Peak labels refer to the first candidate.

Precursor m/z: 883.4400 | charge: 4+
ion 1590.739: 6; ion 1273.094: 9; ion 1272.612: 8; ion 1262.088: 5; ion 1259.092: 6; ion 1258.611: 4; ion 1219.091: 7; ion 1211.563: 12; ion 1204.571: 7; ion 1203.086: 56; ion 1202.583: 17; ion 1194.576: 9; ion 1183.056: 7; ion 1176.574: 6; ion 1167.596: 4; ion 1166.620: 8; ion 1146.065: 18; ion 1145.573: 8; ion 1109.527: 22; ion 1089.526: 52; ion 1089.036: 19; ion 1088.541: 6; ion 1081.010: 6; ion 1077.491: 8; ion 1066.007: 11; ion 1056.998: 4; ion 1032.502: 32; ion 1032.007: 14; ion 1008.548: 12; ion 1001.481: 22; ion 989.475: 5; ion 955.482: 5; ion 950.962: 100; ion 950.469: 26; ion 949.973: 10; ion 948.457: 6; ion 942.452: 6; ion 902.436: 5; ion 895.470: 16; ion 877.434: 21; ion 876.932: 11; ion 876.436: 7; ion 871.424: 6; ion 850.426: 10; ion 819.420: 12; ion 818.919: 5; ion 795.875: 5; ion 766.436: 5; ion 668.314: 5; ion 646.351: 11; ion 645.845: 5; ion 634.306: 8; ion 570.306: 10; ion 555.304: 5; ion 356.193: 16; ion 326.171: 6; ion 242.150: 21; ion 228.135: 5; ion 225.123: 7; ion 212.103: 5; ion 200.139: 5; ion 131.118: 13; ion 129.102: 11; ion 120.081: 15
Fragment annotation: 948.46 (y8+), 1077.49 (y9+), 1176.57 (y10+), 1590.74 (y14+), 795.88 (y14++), 902.44 (y16++), 950.96 (y17++), 634.31 (y17+++), 1001.48 (y18++), 1066.01 (y19++), 1109.53 (y20++), 1183.06 (y21++), 1211.56 (y22++), 1262.09 (y23++), 570.31 (b6+), 766.44 (b8+), 895.47 (b9+), 1008.55 (b10+), 555.30 (b11++), 1166.62 (b12+), 129.10 (y1-H2O+), 200.14 (y2-H2O+), 1272.61 (y11-NH3+), 942.45 (y17-NH3++), 1219.09 (b24-NH3++), 212.10 (internal-GPG), 326.17 (internal-PVE), 120.08 (F immonium)
Likeliest peptide: KVGPGMPVEITGFSETPNVGDELVEMENERAAK, highly likely
PTMs: none; Chemical formula: C151H244N40O53S2; Calculated mass: 3529.7069 Da; Bond coverage: 15 of 32; Protein match: Translation initiation factor IF-2 (infB, B2UQQ3); Organism: Akkermansia muciniphila; Observed mass: 3529.731 Da; Stretches of unproven order: K1-M6, P7-V8, N18-V19, G20-L23, M26-K33

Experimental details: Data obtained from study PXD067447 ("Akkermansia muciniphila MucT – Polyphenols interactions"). Sample origin: Akkermansia muciniphila ATCC BAA-835. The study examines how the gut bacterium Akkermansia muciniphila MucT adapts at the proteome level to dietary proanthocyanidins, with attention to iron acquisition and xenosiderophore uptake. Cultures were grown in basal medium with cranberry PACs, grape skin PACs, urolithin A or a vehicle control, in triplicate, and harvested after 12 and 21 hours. Recorded for this sample: strain: MucT (ATCC BAA-835); material: cells; medium: basal medium; treatment: vehicle control; time: 21 h. The proteins underwent trypsin digestion. How were the spectra acquired? On Orbitrap Exploris 480, using HCD.